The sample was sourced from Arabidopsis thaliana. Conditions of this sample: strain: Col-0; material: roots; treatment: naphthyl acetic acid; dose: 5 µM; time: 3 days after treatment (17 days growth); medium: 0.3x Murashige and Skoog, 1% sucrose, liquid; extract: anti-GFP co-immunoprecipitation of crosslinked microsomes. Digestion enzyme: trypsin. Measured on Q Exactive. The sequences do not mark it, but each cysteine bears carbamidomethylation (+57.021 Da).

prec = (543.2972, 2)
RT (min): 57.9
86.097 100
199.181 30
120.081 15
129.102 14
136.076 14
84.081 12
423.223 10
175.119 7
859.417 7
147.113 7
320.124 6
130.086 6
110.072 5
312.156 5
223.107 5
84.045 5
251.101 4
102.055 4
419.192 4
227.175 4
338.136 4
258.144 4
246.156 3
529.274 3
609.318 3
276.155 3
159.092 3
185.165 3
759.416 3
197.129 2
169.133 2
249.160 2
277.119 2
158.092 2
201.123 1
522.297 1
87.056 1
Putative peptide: LISYSVFEK - 99%
Modifications: none
Elemental formula: C52H80N10O15
Error: -0.6 ppm
Bond coverage: 6 of 8
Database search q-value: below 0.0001
Peak labels: {"y1": 147.113, "y2": 276.155, "y3": 423.223, "y4": 522.297, "y5": 609.318, "y7": 859.417, "b2": 227.175, "y1-H2O": 129.102, "y1-NH3": 130.086, "y2-H2O": 258.144, "a2": 199.181, "int(IS)": 201.123, "int(SY-CO)": 223.107, "int(SY)": 251.101, "int(FE)": 277.119, "int(SYS-H2O)": 320.124, "int(SYS)": 338.136, "imm(E-H2O)": 84.045, "imm(K-NH3)": 84.081, "imm(L/I)": 86.097, "imm(E)": 102.055, "imm(F)": 120.081, "imm(Y)": 136.076}